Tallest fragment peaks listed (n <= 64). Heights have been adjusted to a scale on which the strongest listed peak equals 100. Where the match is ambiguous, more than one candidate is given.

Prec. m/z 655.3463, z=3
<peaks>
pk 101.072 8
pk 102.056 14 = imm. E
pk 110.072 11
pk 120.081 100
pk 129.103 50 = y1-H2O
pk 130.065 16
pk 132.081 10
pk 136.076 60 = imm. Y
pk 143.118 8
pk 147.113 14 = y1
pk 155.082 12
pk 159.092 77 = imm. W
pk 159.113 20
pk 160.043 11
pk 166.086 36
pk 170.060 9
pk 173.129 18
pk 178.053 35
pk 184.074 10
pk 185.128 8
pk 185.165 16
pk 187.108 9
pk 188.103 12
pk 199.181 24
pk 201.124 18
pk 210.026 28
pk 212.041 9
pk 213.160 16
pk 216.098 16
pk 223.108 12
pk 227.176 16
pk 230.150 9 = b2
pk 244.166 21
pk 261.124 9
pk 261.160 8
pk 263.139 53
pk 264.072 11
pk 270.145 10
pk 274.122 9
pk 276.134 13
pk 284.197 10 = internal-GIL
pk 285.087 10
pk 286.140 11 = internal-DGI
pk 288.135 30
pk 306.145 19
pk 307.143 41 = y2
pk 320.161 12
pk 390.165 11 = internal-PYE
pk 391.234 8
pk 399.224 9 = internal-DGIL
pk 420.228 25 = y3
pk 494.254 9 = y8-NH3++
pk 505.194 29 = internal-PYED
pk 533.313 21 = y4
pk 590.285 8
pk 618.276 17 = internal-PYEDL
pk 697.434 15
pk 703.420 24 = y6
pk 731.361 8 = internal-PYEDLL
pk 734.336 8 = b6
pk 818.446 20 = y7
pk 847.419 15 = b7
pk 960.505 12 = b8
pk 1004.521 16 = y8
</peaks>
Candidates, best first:
1. TKPYEDLLWDGILLC[Carbamidomethyl]K (99%)
Mods: carbamidomethylation on C15
Elemental formula: C91H142N20O26S
Precursor mass error: +2.3 ppm
Intensity explained: 41%
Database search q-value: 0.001
Measured neutral mass: 1963.017 Da

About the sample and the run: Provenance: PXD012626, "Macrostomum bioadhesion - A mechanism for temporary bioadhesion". organism=Macrostomum lignano. Conditions of this sample: strain: DV1; material: tail tissue; extract: deglycosylated. Digestion enzyme: trypsin. Instrument and fragmentation method: Q Exactive, HCD.